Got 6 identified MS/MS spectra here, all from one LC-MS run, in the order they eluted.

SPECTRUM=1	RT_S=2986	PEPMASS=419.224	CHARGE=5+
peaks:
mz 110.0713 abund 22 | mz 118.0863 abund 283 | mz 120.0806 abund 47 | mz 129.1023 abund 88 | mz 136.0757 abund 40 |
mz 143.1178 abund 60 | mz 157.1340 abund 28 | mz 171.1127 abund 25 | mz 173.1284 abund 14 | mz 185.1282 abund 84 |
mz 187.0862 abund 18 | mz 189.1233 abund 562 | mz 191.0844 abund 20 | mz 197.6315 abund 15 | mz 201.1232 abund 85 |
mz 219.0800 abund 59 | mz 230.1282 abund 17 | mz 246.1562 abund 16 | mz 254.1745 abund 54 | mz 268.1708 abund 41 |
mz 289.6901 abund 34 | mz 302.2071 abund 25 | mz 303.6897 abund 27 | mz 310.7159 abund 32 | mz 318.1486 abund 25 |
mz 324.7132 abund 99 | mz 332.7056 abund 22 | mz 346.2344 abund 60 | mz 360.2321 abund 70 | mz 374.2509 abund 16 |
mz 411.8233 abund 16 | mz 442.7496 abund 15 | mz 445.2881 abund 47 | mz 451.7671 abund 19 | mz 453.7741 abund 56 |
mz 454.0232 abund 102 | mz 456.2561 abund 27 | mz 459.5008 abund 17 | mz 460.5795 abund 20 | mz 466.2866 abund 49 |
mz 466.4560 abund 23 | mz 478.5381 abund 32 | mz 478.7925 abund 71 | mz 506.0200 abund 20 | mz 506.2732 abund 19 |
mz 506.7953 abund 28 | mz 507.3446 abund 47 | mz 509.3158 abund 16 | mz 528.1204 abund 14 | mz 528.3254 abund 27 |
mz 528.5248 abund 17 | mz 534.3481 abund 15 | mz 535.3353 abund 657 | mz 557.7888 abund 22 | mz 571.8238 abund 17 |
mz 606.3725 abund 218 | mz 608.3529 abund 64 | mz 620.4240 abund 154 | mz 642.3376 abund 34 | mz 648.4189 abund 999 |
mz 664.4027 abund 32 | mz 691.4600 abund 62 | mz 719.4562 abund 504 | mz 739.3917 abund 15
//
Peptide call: AWARLDHKFDLMYAKRA, probability 0.90
Formula: C96H146N28O23S; Bonds covered: 7 of 16
Explained peaks: {"246.1562": "y2 +RA", "374.2509": "y3 +K", "445.2881": "y4 +A", "608.3529": "y5 +Y", "739.3917": "y6 +M", "557.7888": "y9 2+ +FDL", "460.5795": "y11 3+ +HK", "230.1282": "a2", "110.0713": "immonium H", "120.0806": "immonium F", "136.0757": "immonium Y"}

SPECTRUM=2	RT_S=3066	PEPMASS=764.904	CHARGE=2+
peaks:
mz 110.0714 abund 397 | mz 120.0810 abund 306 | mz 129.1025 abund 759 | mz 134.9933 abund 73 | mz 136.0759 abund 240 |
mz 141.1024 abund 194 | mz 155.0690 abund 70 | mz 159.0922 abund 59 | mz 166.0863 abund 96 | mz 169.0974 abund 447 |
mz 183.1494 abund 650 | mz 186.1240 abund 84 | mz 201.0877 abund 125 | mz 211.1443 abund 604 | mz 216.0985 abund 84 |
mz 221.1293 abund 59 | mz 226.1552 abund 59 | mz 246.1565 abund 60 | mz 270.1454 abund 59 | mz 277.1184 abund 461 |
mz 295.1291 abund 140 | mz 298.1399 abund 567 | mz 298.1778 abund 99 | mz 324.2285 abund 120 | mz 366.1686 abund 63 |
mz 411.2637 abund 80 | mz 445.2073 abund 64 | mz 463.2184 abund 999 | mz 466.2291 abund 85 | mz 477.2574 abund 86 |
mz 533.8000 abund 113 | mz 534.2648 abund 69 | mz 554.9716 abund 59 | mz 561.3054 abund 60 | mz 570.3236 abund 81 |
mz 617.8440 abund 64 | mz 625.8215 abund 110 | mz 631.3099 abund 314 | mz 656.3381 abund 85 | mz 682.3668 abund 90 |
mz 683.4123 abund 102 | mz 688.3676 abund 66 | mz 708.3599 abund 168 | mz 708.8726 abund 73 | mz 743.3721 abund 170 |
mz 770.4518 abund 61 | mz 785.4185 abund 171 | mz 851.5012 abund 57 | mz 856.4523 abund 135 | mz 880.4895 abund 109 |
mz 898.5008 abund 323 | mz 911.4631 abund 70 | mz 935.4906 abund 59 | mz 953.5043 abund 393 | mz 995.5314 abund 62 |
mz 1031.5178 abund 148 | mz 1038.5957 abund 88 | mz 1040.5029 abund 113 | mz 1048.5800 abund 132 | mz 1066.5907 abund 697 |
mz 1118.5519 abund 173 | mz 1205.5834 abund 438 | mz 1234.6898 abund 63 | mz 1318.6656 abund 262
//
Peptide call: LPLSSGKSQPAPAEF, probability 0.99
Formula: C69H109N17O22; Bonds covered: 11 of 14
Explained peaks: {"166.0863": "y1 +F", "295.1291": "y2 +E", "366.1686": "y3 +A", "463.2184": "y4 +P", "631.3099": "y6 +PA", "1031.5178": "y10", "1118.5519": "y11 +S", "1205.5834": "y12 +S", "1318.6656": "y13 +L", "708.3599": "y14 2+ +P", "211.1443": "b2 +LP", "324.2285": "b3 +L", "411.2637": "b4 +S", "683.4123": "b7 +SGK", "898.5008": "b9 +SQ", "1066.5907": "b11 +PA", "533.8000": "b11 2+", "1234.6898": "b13 +PA", "617.8440": "b13 2+", "682.3668": "b14 2+ +E", "277.1184": "y2-H2O", "445.2073": "y4-H2O", "880.4895": "b9-H2O", "1048.5800": "b11-H2O", "183.1494": "a2", "1038.5957": "a11", "141.1024": "internal-PA-CO", "169.0974": "internal-PA", "186.1240": "internal-GK", "201.0877": "internal-AE", "216.0985": "internal-SQ", "298.1399": "internal-PAE", "298.1778": "internal-PLS", "466.2291": "internal-PAPAE", "570.3236": "internal-PLSSGK", "120.0810": "immonium F"}

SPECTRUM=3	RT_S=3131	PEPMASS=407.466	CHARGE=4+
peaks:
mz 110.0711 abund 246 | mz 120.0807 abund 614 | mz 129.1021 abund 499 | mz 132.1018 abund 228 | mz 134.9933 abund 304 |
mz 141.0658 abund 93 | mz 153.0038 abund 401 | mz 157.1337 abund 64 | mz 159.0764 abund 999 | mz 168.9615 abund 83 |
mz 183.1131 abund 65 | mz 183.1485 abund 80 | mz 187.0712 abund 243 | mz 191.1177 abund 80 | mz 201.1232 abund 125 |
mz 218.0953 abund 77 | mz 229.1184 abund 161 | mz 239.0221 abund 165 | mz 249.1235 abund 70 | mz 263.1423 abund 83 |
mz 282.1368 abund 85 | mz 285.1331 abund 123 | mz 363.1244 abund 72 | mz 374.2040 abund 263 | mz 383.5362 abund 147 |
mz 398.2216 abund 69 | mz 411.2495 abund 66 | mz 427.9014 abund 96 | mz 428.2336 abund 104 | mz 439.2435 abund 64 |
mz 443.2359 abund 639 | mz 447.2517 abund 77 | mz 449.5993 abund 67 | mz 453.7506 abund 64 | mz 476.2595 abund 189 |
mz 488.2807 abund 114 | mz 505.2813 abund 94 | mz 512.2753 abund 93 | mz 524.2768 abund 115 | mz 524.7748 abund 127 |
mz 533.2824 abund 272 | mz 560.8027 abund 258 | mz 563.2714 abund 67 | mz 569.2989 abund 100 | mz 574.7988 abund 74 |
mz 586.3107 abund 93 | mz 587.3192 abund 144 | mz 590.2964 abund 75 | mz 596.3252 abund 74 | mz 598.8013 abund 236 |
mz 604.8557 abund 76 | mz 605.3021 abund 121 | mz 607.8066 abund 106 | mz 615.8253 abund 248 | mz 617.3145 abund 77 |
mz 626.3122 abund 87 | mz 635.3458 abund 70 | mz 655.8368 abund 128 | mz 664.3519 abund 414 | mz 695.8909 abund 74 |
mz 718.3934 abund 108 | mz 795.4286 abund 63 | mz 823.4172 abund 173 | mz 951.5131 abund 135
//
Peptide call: IDAPGHRDFIKNMI, probability 0.98
Formula: C72H115N21O20S; Bonds covered: 8 of 13
Explained peaks: {"132.1018": "y1 +I", "263.1423": "y2 +M", "505.2813": "y4 +KN", "587.3192": "y9 2+", "615.8253": "y10 2+ +G", "664.3519": "y11 2+ +P", "443.2359": "y11 3+", "229.1184": "b2 +ID", "374.2040": "b7 2+", "655.8368": "y11-NH3 2+", "201.1232": "a2", "563.2714": "internal-PGHRD", "110.0711": "immonium H", "120.0807": "immonium F"}

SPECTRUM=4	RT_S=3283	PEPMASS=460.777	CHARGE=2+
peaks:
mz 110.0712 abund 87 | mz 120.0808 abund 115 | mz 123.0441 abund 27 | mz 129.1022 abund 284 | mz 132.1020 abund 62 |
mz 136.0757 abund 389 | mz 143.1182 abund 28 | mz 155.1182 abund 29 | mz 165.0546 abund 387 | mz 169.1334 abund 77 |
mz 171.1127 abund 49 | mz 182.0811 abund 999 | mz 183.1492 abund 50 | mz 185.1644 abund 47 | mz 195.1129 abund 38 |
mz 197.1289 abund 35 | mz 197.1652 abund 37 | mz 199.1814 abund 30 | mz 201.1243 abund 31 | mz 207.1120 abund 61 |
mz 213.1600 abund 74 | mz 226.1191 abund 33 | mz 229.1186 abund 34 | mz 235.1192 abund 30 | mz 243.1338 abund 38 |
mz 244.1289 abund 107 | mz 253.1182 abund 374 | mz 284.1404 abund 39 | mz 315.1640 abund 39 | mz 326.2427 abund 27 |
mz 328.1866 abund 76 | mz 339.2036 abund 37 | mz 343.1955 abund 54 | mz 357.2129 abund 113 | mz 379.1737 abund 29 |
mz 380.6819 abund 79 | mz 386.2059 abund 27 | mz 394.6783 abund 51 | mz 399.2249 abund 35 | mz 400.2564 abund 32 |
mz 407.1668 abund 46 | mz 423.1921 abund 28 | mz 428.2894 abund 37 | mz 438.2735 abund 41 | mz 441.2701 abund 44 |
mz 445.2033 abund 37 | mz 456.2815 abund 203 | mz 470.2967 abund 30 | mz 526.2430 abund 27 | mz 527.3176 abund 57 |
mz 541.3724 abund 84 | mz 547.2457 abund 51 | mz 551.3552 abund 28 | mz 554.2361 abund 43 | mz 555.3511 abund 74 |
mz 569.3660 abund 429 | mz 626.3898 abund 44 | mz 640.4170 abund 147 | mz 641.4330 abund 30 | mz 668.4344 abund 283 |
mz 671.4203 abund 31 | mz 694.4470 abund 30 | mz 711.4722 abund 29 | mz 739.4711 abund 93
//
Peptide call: KDIVLVAY, probability 0.95
Formula: C44H73N9O12; Bonds covered: 6 of 7
Explained peaks: {"182.0811": "y1 +Y", "253.1182": "y2 +A", "244.1289": "b2 +KD", "357.2129": "b3 +I", "456.2815": "b4 +V", "569.3660": "b5 +L", "668.4344": "b6 +V", "739.4711": "b7 +A", "226.1191": "b2-H2O", "339.2036": "b3-H2O", "438.2735": "b4-H2O", "551.3552": "b5-H2O", "428.2894": "a4", "541.3724": "a5", "711.4722": "a7", "143.1182": "internal-VA-CO", "171.1127": "internal-VA", "185.1644": "internal-IV-CO", "201.1243": "internal-DI-CO", "213.1600": "internal-IV", "229.1186": "internal-DI", "326.2427": "internal-IVL", "328.1866": "internal-DIV", "441.2701": "internal-DIVL", "136.0757": "immonium Y"}

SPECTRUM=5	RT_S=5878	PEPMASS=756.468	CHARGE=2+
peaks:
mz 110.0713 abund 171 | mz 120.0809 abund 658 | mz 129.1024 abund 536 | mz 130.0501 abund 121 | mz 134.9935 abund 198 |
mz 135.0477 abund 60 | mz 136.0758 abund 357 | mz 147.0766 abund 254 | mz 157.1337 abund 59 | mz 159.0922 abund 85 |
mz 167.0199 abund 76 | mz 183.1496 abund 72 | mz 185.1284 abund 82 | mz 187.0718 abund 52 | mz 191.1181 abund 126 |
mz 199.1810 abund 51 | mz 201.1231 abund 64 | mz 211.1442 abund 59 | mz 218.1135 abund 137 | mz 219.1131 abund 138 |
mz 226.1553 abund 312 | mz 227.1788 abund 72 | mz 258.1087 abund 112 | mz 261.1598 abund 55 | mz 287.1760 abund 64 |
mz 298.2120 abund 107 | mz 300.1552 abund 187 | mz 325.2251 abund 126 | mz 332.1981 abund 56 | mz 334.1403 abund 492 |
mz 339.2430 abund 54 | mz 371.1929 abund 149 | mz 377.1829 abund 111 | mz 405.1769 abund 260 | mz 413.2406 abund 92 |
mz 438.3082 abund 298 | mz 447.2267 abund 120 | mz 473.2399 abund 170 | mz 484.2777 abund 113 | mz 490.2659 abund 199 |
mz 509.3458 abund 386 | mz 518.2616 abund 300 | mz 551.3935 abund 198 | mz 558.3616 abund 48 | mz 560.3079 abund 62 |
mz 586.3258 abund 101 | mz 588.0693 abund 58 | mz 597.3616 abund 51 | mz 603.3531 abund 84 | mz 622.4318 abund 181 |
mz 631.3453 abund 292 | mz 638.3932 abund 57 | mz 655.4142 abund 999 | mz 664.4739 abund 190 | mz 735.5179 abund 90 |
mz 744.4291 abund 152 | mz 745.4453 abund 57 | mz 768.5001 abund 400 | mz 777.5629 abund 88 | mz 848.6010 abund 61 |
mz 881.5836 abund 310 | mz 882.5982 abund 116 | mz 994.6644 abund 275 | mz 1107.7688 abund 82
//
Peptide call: FADALLIIPKVLAQ, probability 0.90
Formula: C73H122N16O18; Bonds covered: 10 of 13
Explained peaks: {"147.0766": "y1 +Q", "218.1135": "y2 +A", "558.3616": "y5 +KVL", "655.4142": "y6 +P", "768.5001": "y7 +I", "881.5836": "y8 +I", "994.6644": "y9 +L", "219.1131": "b2 +FA", "334.1403": "b3 +D", "405.1769": "b4 +A", "518.2616": "b5 +L", "631.3453": "b6 +L", "744.4291": "b7 +I", "130.0501": "y1-NH3", "413.2406": "y4-NH3", "638.3932": "y6-NH3", "191.1181": "a2", "377.1829": "a4", "490.2659": "a5", "603.3531": "a6", "157.1337": "internal-AL-CO", "183.1496": "internal-IP-CO", "185.1284": "internal-AL", "187.0718": "internal-AD", "211.1442": "internal-IP", "226.1553": "internal-PK", "258.1087": "internal-ADA", "298.2120": "internal-ALL", "300.1552": "internal-DAL", "325.2251": "internal-PKV", "371.1929": "internal-ADAL", "438.3082": "internal-IPKV", "509.3458": "internal-PKVLA", "120.0809": "immonium F"}

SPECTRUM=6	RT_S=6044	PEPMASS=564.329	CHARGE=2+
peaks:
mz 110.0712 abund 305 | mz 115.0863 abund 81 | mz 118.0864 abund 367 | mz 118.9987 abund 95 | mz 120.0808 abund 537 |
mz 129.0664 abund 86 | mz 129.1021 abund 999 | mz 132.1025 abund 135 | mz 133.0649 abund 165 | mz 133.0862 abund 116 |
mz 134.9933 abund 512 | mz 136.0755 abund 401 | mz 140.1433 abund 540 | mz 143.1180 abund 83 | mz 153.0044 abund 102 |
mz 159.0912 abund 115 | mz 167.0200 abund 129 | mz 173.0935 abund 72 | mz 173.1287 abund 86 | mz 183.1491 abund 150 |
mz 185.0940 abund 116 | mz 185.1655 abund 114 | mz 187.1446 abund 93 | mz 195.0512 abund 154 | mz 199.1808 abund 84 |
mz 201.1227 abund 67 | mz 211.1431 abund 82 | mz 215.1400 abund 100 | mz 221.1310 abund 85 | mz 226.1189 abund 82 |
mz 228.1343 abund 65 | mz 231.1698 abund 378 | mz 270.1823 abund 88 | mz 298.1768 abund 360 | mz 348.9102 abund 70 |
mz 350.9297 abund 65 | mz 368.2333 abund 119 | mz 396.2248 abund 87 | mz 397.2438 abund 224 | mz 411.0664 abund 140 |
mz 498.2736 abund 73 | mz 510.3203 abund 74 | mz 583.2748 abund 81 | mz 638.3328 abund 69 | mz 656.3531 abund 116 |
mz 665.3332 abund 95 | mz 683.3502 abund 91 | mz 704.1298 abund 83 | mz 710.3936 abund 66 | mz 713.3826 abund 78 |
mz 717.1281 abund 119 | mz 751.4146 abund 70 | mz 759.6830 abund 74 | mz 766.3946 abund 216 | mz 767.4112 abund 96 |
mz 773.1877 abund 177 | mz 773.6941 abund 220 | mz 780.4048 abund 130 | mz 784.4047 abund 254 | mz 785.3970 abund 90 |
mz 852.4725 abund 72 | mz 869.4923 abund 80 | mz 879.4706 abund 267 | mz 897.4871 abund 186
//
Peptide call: GAGPIGMVTLLV, probability 0.95
Formula: C51H90N12O14S; Bonds covered: 6 of 11
Explained peaks: {"118.0864": "y1 +V", "231.1698": "y2 +L", "129.0664": "b2 +GA", "396.2248": "b5 +GPI", "683.3502": "b8 +GMV", "784.4047": "b9 +T", "897.4871": "b10 +L", "766.3946": "b9-H2O", "879.4706": "b10-H2O", "869.4923": "a10"}

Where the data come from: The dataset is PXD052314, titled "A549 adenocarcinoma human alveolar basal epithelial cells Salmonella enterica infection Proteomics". The study covers Escherichia coli and Homo sapiens. Sample conditions: strain: A549; material: cells. No protease digestion was performed before the peptides were measured. These are HCD spectra acquired on Orbitrap Exploris 480.